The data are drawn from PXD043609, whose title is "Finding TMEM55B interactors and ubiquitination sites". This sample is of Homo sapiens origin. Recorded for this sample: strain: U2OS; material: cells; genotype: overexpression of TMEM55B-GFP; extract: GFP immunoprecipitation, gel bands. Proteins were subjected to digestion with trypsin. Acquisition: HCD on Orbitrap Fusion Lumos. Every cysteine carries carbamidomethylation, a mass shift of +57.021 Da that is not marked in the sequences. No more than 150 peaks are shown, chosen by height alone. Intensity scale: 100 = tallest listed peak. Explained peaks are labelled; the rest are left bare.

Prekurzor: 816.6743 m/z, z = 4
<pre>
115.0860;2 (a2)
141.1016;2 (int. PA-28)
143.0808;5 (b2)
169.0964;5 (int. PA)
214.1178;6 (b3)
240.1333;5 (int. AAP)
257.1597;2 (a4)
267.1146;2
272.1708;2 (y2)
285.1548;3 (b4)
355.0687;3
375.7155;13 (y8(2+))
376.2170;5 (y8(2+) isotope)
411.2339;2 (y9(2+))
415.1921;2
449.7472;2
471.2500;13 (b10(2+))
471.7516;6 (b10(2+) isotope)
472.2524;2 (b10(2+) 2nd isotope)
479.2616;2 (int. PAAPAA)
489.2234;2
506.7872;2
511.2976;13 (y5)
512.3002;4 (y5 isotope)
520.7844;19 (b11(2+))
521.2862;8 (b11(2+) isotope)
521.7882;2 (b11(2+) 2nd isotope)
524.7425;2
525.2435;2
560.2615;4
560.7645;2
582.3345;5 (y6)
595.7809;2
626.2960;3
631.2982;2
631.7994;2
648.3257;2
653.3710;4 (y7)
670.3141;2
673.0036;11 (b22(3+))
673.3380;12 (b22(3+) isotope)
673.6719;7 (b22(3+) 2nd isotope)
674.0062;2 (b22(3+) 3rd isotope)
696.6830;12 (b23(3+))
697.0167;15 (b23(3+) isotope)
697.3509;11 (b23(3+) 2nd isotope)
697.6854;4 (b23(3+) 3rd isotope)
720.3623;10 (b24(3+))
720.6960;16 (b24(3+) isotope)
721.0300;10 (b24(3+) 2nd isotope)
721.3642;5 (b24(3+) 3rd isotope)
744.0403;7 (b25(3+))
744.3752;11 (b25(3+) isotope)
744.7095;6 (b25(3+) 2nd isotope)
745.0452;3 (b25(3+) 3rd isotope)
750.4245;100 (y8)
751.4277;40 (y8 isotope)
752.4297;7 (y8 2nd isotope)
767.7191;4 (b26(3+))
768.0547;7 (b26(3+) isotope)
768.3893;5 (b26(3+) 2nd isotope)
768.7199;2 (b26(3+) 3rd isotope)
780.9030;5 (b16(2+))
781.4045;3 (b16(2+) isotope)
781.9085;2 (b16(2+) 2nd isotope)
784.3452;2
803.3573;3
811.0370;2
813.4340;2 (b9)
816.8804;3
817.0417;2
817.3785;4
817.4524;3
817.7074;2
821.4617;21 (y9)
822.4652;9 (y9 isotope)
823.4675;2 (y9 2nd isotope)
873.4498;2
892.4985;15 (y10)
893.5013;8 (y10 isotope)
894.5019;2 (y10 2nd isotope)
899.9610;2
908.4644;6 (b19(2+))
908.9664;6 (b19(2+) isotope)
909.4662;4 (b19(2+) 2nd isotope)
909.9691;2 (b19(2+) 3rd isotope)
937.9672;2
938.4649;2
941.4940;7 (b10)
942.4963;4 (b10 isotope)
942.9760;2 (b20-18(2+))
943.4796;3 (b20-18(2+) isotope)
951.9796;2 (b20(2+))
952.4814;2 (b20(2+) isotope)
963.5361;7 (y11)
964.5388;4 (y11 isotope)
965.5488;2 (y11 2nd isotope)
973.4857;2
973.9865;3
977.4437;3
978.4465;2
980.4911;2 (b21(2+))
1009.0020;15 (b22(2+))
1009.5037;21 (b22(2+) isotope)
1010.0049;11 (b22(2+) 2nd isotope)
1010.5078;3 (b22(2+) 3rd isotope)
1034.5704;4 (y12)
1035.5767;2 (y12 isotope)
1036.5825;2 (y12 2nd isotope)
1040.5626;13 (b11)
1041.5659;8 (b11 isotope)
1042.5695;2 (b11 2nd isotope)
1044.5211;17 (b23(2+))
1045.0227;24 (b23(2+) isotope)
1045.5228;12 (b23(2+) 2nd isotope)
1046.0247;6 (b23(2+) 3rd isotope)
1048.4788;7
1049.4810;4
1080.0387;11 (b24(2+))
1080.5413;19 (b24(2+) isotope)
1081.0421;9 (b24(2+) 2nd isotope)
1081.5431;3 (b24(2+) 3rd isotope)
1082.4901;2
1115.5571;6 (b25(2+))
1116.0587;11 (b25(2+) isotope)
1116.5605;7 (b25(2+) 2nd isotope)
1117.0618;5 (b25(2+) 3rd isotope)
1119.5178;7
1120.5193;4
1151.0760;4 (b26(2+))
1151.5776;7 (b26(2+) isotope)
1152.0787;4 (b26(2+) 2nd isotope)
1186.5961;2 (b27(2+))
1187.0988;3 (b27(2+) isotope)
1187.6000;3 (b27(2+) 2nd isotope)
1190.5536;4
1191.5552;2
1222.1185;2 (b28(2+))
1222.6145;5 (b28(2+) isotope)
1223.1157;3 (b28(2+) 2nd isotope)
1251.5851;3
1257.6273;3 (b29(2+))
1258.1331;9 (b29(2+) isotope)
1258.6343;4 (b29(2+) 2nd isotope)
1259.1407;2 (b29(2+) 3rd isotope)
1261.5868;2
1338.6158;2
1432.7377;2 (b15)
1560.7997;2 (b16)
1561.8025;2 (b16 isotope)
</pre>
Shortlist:
* AAAAGRFPAQVPSAHQPSASGGAAAAAAAPAAPAAPR (secure, 99%)
Formula: C141H223N47O43; Calculated monoisotopic mass: 3262.6708 Da; Precursor error: -0.8 ppm; Share of listed intensity explained: 88%; From protein: E3 ubiquitin-protein ligase ZNRF2 (ZNRF2, Q8NHG8); Position in protein: 43-79; Species: Homo sapiens; Stretches of unproven order: G5-A9, P12-H15, P17-A19, P33-A35, P36-R37